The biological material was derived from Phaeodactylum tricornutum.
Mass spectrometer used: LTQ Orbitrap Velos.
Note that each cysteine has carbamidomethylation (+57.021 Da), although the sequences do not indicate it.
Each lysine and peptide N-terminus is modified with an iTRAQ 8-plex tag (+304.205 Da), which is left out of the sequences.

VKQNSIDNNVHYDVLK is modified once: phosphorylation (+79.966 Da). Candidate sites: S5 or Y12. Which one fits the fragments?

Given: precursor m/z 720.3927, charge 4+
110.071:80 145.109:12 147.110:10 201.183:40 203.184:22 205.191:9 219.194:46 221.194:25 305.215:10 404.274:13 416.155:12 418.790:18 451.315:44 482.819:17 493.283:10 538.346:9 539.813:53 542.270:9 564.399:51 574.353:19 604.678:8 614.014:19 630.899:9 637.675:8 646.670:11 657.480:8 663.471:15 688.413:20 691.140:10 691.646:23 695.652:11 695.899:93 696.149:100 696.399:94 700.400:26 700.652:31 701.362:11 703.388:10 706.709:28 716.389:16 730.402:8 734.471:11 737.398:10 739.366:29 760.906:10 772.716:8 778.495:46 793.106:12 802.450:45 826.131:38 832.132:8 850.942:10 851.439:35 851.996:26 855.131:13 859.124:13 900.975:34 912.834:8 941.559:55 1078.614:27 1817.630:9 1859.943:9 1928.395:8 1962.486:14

What is seen for y6^2 at 539.813, b9^2 at 851.439 and y5 at 941.559 fits S5 and does not fit Y12. S5 carries the modification: VKQNS(+79.97)IDNNVHYDVLK.

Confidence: 99%
Fragment assignments:
prec-H3PO4^4 iso1	696.149
prec-H3PO4^4 iso2	696.399
prec-H3PO4^4	695.899
Imm-H	110.071
y5	941.559
y6^2	539.813
y2	564.399
y4	778.495
b9-H3PO4^2	802.450
y1	451.315
b9^2	851.439
b10^2	900.975
b13^3	739.366
y6	1078.614
b10-H3PO4^2	851.996
b7-H3PO4^2	688.413
b5-H3PO4^2	574.353
b2^2	418.790
b3^2	482.819
y3	663.471
b1	404.274
internal HYD	416.155
b11^3	646.670
y10^2	760.906
intact tag	305.215
y9^2	703.388
b7^2	737.398
b6-H3PO4^2	630.899